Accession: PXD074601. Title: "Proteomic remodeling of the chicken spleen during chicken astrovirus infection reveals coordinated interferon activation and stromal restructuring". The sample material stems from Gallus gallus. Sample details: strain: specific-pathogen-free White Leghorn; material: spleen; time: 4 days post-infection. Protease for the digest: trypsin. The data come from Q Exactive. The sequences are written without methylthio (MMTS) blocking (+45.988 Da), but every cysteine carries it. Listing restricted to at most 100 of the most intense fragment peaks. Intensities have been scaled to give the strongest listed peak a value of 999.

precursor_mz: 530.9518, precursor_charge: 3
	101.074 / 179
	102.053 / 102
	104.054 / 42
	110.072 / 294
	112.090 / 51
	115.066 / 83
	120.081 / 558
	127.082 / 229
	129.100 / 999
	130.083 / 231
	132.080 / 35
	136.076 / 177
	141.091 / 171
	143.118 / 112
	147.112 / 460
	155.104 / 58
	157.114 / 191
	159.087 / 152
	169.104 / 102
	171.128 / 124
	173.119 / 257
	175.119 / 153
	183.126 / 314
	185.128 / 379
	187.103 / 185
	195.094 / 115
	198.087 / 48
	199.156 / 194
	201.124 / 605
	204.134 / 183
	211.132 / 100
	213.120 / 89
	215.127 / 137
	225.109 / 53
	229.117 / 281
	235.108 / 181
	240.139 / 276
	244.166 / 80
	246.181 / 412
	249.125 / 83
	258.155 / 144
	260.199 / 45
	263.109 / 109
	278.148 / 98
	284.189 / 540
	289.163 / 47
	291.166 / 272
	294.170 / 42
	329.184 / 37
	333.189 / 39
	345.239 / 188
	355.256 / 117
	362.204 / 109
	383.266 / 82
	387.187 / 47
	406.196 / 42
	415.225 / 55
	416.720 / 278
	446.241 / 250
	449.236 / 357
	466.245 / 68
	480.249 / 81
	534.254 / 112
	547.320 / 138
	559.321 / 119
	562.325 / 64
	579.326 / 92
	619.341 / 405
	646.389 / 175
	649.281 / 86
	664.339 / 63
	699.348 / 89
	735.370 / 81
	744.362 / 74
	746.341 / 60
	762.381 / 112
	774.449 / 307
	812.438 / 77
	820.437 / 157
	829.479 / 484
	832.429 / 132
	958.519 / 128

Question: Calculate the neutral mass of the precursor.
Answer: (m/z − 1.00728) × 3 = 1589.834 Da.

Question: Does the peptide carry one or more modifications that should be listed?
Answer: No modification to report.

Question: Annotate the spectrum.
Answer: y1 +K = 147.112 | y2 +G = 204.134 | y3 +S = 291.166 | y4 +A = 362.204 | y5 +S = 449.236 | y6 +I = 562.325 | y7 +G = 619.341 | y9 +PL = 829.479 | y10 +E = 958.519 | b2 +ID = 229.117 | b6-18 = 744.362 | a2 = 201.124 | GISA internal = 329.184 | EKE internal = 387.187 | FEKE internal = 534.254 | imm F = 120.081

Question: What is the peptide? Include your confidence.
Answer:
#1 IDFEKEPLGISASGK	99%

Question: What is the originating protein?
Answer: Cytoplasmic aconitate hydratase (ACO1, Q90875), residues 568 to 582.